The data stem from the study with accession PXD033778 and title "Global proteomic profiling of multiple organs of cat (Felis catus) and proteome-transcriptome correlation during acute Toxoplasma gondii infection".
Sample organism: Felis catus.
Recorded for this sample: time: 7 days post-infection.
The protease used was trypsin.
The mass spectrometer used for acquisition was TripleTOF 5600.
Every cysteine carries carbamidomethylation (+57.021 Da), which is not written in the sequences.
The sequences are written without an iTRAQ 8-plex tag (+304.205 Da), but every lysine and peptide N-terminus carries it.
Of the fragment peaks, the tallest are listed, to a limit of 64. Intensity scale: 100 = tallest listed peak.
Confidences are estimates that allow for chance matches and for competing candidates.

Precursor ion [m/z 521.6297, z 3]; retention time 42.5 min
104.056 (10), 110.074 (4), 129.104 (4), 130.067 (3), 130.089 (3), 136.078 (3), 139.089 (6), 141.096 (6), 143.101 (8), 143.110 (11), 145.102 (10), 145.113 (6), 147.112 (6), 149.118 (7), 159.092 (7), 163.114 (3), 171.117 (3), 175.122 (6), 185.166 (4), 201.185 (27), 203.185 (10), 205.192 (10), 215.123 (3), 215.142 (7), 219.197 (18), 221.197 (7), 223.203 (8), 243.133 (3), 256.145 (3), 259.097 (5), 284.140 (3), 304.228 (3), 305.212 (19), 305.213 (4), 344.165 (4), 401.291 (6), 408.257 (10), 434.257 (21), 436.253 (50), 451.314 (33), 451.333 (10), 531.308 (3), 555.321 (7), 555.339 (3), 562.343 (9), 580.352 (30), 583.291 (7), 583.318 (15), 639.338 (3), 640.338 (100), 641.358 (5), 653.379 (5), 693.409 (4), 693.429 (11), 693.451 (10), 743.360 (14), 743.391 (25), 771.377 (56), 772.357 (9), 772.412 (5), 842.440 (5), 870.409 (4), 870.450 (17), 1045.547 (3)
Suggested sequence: MFGMVLEK (confidence 99%)
PTMs: only the fixed ones
Mass error: -9.5 ppm
Matched intensity: 50%
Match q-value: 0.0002
Protein match: Exportin-2 (CSE1L, A0ABI7ZRW1)
Residues: 846-853
Organism: Felis catus
Observed mass: 1561.867 Da
Residues whose order the peaks leave open: none
Matched peaks: 640.338 (b3); 771.377 (b4); 436.253 (b1); 451.314 (y1); 580.352 (y2); 305.212 (tag ion); 870.450 (b5); 583.318 (b2); 693.451 (y3); 408.257 (a1); 562.343 (y2-H2O); 555.321 (a2); 243.133 (int. LE)